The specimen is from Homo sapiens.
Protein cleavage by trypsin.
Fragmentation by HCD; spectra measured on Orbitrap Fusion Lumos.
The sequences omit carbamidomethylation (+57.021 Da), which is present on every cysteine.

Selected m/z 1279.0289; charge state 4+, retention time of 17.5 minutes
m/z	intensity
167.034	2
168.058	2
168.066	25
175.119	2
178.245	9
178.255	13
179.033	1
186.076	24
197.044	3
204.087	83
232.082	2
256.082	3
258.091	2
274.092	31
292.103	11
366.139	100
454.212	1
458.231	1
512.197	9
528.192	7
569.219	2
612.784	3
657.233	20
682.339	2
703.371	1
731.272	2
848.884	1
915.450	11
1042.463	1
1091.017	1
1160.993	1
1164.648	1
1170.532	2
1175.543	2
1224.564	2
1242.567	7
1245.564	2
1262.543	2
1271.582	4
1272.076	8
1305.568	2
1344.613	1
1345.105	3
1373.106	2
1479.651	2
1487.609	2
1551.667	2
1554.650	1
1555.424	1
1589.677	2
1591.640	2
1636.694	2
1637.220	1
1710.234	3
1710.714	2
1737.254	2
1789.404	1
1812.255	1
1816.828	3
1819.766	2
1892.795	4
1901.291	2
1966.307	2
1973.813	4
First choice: GLTFQQNASSMCVPDQDTAIR with an N-glycan of about 2774 Da, composition not settled
Confidence: probable
Labelled peaks: 366.139 -> HexHexNAc oxonium, 204.087 -> HexNAc oxonium, 274.092 -> NeuAc-H2O oxonium, 168.066 -> HexNAc-2H2O oxonium, 186.076 -> HexNAc-H2O oxonium, 657.233 -> HexHexNAcNeuAc oxonium, 915.450 -> y8, 292.103 -> NeuAc oxonium, 512.197 -> HexHexNAcFuc oxonium, 1272.076 -> Y1 2+ iso1, 528.192 -> Hex2HexNAc oxonium, 1271.582 -> Y1 2+, 1345.105 -> Y1+Fuc 2+ iso1, 1636.694 -> b15, 175.119 -> y1, 1373.106 -> Y2 2+, 1305.568 -> y11, 1479.651 -> y13, 458.231 -> y8 2+, 1344.613 -> Y1+Fuc 2+, 703.371 -> y6